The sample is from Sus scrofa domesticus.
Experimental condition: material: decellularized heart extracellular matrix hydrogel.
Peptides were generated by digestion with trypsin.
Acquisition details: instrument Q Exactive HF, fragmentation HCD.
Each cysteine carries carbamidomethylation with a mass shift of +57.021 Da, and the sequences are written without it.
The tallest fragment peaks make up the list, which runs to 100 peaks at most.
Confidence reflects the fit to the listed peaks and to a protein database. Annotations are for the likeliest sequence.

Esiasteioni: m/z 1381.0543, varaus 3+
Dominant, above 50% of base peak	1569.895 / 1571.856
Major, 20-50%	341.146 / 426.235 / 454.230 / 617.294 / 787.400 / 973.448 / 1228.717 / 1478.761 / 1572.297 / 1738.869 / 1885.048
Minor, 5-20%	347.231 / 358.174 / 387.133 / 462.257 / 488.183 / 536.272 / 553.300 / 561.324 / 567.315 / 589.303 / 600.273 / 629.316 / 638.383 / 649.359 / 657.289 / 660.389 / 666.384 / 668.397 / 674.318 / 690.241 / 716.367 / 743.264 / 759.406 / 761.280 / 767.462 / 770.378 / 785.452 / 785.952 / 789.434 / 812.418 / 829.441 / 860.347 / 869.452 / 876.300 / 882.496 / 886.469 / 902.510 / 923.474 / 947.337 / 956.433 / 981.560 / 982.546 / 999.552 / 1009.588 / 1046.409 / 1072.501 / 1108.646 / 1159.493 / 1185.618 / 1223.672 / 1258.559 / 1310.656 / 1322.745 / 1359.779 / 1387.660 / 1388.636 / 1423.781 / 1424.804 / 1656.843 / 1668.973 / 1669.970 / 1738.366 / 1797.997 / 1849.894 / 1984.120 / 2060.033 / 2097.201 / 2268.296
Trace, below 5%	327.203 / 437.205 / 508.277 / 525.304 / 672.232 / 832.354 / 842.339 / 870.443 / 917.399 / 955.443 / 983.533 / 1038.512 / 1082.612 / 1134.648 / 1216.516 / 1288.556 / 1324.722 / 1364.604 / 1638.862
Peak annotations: 347.231 -> y3 +VTK; 462.257 -> y4 +D; 561.324 -> y5 +V; 660.389 -> y6 +V; 789.434 -> y7 +E; 902.510 -> y8 +L; 1228.717 -> y11 +PTK; 1359.779 -> y12 +M; 1569.895 -> y14 +PL; 785.452 -> y14^2+; 1668.973 -> y15 +V; 1797.997 -> y16 +E; 1885.048 -> y17 +S; 1984.120 -> y18 +V; 2097.201 -> y19 +L; 1478.761 -> y27^2+; 1656.843 -> y31^2+; 1738.366 -> y32^2+ +Y; 553.300 -> b5; 666.384 -> b6 +I; 829.441 -> b7 +Y; 886.469 -> b8 +G; 999.552 -> b9 +I; 1185.618 -> b11 +GE; 983.533 -> y18-H2O^2+; 536.272 -> b5-NH3; 649.359 -> b6-NH3; 812.418 -> b7-NH3; 869.452 -> b8-NH3; 525.304 -> a5; 327.203 -> internal PTK; 341.146 -> internal PEN; 387.133 -> internal EPC; 454.230 -> internal LPEN; 488.183 -> internal PCET; 617.294 -> internal PENIY; 668.397 -> internal PTKLEV; 674.318 -> internal PENIYG; 690.241 -> internal PCETSD; 785.952 -> y14^2+ iso1; 1669.970 -> y15 iso1; 1738.869 -> y32^2+ iso1
Candidate: VLPENIYGIGEPCETSDAVLVSEVPLMPTKLEVVDVTK
Certainty: 0.99
Other contenders: none
Mods: only the fixed ones
Calculated mass: 4140.1262 Da
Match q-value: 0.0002
Stretches of unproven order: V1-N5, G10-E11, P12-V19, P25-L26, P28-K30, V36-K38